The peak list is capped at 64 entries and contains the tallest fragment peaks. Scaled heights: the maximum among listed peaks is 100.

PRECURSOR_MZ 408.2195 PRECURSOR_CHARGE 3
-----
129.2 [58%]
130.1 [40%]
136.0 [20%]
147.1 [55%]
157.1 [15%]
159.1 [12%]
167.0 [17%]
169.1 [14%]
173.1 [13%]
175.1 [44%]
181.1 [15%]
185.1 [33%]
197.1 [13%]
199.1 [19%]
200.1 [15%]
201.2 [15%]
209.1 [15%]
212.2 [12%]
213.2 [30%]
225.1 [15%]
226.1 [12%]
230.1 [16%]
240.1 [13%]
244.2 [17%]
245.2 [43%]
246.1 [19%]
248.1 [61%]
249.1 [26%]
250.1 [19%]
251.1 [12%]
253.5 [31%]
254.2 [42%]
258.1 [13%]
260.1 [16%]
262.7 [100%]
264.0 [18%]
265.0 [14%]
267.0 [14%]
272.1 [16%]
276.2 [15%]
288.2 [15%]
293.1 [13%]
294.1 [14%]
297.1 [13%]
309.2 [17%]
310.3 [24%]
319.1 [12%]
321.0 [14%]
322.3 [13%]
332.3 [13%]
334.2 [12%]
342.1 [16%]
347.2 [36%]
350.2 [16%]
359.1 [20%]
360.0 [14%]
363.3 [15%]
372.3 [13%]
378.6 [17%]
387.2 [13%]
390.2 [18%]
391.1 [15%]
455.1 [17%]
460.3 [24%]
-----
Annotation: 129.2 = b2++ or y1-H2O, 147.1 = y1, 248.1 = y2, 347.2 = y3, 460.3 = y4
Shortlist:
1. KQES(ph)PLLVTK | 99%
Elemental formula: C51H92N13O19P
Precursor error: -0.3 ppm
Protein match: Run domain Beclin-1-interacting and cysteine-rich domain-containing protein (Rubcn, Q80U62)
Position in protein: 195-204
Taxon: Mus musculus
Observed mass: 1221.637 Da
Order taken from the database: K1-L6

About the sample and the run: The specimen is from Mus musculus. Which instrument? Orbitrap Fusion Lumos. Low-resolution MS/MS; allow 0.5 m/z on fragment masses.